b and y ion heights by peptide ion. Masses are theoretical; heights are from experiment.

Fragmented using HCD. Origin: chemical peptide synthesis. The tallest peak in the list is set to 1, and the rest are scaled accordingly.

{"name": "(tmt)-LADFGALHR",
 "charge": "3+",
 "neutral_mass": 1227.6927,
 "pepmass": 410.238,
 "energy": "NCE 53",
 "mz_array": [156.593, 175.119, 213.135, 312.178, 343.254, 414.291, 425.262, 496.299, 529.318, 553.320, 676.387, 733.408],
 "intensity_array": [0.100, 1.000, 0.020, 0.310, 1.000, 0.500, 0.110, 0.040, 0.940, 0.070, 0.030, 0.020],
 "annotation": ["y_2(2+)", "y_1", "y_3(2+)", "y_2", "b_1", "b_2", "y_3", "y_4", "b_3", "y_5", "b_4", "b_5"]}

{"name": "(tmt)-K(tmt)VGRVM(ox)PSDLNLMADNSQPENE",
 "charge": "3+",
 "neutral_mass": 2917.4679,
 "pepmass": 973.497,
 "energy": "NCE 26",
 "mz_array": [262.103, 391.146, 488.199, 573.365, 616.257, 722.921, 779.463, 836.484, 893.026, 958.547, 994.065, 1051.579, 1108.600, 1152.116, 1216.146, 1329.193],
 "intensity_array": [0.129, 0.011, 0.979, 0.021, 0.032, 0.086, 0.043, 0.065, 0.108, 0.215, 0.108, 0.151, 0.097, 0.097, 1.000, 0.043],
 "annotation": ["y_2", "y_3", "y_4", "b_6(2+)", "y_5", "b_9(2+)", "b_10(2+)", "b_11(2+)", "b_12(2+)", "b_13(2+)", "b_14(2+)", "b_15(2+)", "b_16(2+)", "b_17(2+)", "b_18(2+)", "b_20(2+)"]}

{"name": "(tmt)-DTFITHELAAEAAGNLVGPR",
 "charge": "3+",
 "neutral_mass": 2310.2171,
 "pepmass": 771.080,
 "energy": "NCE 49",
 "mz_array": [175.119, 272.172, 328.198, 329.193, 345.197, 428.262, 446.245, 472.756, 537.277, 541.346, 593.313, 593.819, 629.337, 655.389, 706.397, 712.410, 783.447, 807.445, 854.484, 983.527, 1054.564, 1125.601, 1238.685, 1367.728],
 "intensity_array": [0.110, 0.050, 0.040, 0.080, 0.280, 0.060, 0.550, 0.090, 0.140, 0.030, 1.000, 0.030, 0.020, 0.010, 0.600, 0.040, 0.060, 0.530, 0.100, 0.050, 0.060, 0.060, 0.040, 0.010],
 "annotation": ["y_1", "y_2", "y_6(2+)", "y_3", "b_1", "y_4", "b_2", "b_6(2+)", "b_7(2+)", "y_5", "b_3", "b_8(2+)", "b_9(2+)", "y_6", "b_4", "y_7", "y_8", "b_5", "y_9", "y_10", "y_11", "y_12", "y_13", "y_14"]}

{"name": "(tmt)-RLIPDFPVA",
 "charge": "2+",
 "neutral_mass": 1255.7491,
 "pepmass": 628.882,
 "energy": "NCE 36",
 "mz_array": [189.123, 286.176, 355.250, 386.271, 412.763, 433.245, 486.297, 499.355, 534.824, 584.358, 612.439, 645.324, 824.519, 971.588],
 "intensity_array": [0.040, 0.170, 0.020, 0.040, 1.000, 0.040, 0.270, 0.040, 0.460, 0.070, 0.090, 0.020, 0.820, 0.390],
 "annotation": ["y_2", "y_3", "b_4(2+)", "b_1", "b_5(2+)", "y_4", "b_6(2+)", "b_2", "b_7(2+)", "b_8(2+)", "b_3", "y_6", "b_5", "b_6"]}

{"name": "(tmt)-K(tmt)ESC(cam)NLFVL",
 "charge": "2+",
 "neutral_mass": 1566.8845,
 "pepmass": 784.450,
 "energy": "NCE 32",
 "mz_array": [231.170, 482.270, 539.292, 587.428, 595.834, 669.368, 716.471, 718.902, 1077.576, 1190.660, 1337.729],
 "intensity_array": [0.050, 0.050, 0.650, 0.020, 1.000, 0.810, 0.010, 0.210, 0.030, 0.030, 0.020],
 "annotation": ["y_2", "b_4(2+)", "b_5(2+)", "b_1", "b_6(2+)", "b_7(2+)", "b_2", "b_8(2+)", "b_5", "b_6", "b_7"]}

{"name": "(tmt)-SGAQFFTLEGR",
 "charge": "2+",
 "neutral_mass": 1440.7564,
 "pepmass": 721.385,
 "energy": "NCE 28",
 "mz_array": [175.119, 232.140, 317.202, 361.183, 374.224, 445.261, 474.267, 573.319, 575.315, 867.456, 869.452, 968.504, 997.510, 1081.588, 1125.569, 1210.631, 1267.652],
 "intensity_array": [0.210, 1.000, 0.230, 0.060, 0.080, 0.160, 0.060, 0.200, 0.110, 0.180, 0.130, 0.260, 0.130, 0.120, 0.190, 0.570, 0.070],
 "annotation": ["y_1", "y_2", "b_1", "y_3", "b_2", "b_3", "y_4", "b_4", "y_5", "b_6", "y_7", "b_7", "y_8", "b_8", "y_10", "b_9", "b_10"]}

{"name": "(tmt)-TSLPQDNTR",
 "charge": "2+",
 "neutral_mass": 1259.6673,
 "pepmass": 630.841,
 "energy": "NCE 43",
 "mz_array": [175.119, 276.167, 331.218, 365.678, 390.210, 418.250, 505.237, 531.334, 628.387, 633.295, 730.348, 756.445, 843.432, 871.472, 930.464, 985.515],
 "intensity_array": [0.590, 0.140, 0.320, 0.020, 1.000, 0.800, 0.070, 0.730, 0.020, 0.020, 0.230, 0.040, 0.040, 0.100, 0.080, 0.020],
 "annotation": ["y_1", "y_2", "b_1", "y_6(2+)", "y_3", "b_2", "y_4", "b_3", "b_4", "y_5", "y_6", "b_5", "y_7", "b_6", "y_8", "b_7"]}

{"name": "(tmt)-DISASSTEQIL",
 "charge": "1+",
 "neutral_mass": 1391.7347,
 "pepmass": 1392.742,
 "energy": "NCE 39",
 "mz_array": [132.102, 345.197, 458.281, 545.313, 616.350, 703.382, 790.414, 891.462, 1020.505, 1148.563],
 "intensity_array": [0.020, 1.000, 0.370, 0.610, 0.350, 0.300, 0.180, 0.090, 0.210, 0.150],
 "annotation": ["y_1", "b_1", "b_2", "b_3", "b_4", "b_5", "b_6", "b_7", "b_8", "b_9"]}

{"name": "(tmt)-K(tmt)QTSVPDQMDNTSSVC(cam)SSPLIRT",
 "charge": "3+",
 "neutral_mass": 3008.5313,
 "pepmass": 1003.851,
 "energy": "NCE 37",
 "mz_array": [276.167, 294.218, 358.247, 389.251, 408.771, 452.287, 501.821, 587.428, 599.388, 607.861, 671.890, 686.420, 715.487, 737.410, 773.452, 794.924, 816.534, 851.945, 903.566, 933.482, 1002.635, 1032.551, 1119.583, 1206.615, 1214.714, 1307.662, 1342.773, 1421.705, 1536.732, 1667.773],
 "intensity_array": [0.060, 0.050, 0.060, 0.080, 0.260, 1.000, 0.810, 0.160, 0.270, 0.910, 0.440, 0.150, 0.090, 0.110, 0.220, 0.460, 0.100, 0.180, 0.430, 0.500, 0.450, 0.150, 0.240, 0.400, 0.130, 0.140, 0.050, 0.150, 0.130, 0.030],
 "annotation": ["y_2", "b_1(2+)", "b_2(2+)", "y_3", "b_3(2+)", "b_4(2+)", "b_5(2+)", "b_1", "y_5", "b_7(2+)", "b_8(2+)", "y_6", "b_2", "b_9(2+)", "y_7", "b_10(2+)", "b_3", "b_11(2+)", "b_4", "y_8", "b_5", "y_9", "y_10", "y_11", "b_7", "y_12", "b_8", "y_13", "y_14", "y_15"]}